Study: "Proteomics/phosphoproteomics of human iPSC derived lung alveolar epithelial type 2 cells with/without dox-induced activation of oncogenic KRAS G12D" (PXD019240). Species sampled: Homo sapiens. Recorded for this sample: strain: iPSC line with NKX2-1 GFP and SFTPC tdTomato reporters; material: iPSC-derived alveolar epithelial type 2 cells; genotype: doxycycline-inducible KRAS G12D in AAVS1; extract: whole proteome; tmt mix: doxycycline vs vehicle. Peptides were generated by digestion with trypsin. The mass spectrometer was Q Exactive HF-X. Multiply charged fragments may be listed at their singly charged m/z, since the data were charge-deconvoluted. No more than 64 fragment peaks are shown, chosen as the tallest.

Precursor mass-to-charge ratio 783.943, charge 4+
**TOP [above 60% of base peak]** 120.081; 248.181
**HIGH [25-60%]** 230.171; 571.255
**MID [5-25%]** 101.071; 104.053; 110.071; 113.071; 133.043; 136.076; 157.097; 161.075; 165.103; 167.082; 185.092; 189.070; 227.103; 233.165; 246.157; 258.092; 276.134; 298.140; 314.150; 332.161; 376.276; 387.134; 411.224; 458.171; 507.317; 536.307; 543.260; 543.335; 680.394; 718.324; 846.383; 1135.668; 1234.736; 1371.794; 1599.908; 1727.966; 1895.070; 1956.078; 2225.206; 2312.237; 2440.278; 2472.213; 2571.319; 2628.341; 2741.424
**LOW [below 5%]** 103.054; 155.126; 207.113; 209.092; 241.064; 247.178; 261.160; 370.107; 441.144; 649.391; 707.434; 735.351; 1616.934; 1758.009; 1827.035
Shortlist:
1. [TMT6plex]-K[TMT6plex]AYWQVHLDQVEVASGLTLC[Carbamidomethyl]K[TMT6plex]: confident
Modifications: a TMT 6/10/11-plex tag on the N-terminus, a TMT 6/10/11-plex tag on K1, carbamidomethylation on C20 and a TMT 6/10/11-plex tag on K21; Molecular formula: C134[13C]12H233N32[15N]3O38S; Theoretical neutral mass: 3131.7410 Da; Backbone bonds with an ion: 11 of 20; Protein match: Cathepsin D (CTSD, P07339); Organism: Homo sapiens; Observed mass: 3131.743 Da; Stretches of unproven order: K1-Y3, W4-Q5, L8-D9, V13-T18
Marked peaks: y1 = 376.276, y2 = 536.307, y3 = 649.391, y18 = 2312.237, b5 = 1135.668, b6 = 1234.736, b7 = 1371.794, b9 = 1599.908, b10 = 1727.966, b11 = 1827.035, b12 = 1956.078, imm(Q) = 101.071, imm(H) = 110.071, imm(C(cam)) = 133.043, imm(Y) = 136.076, tag ion = 230.171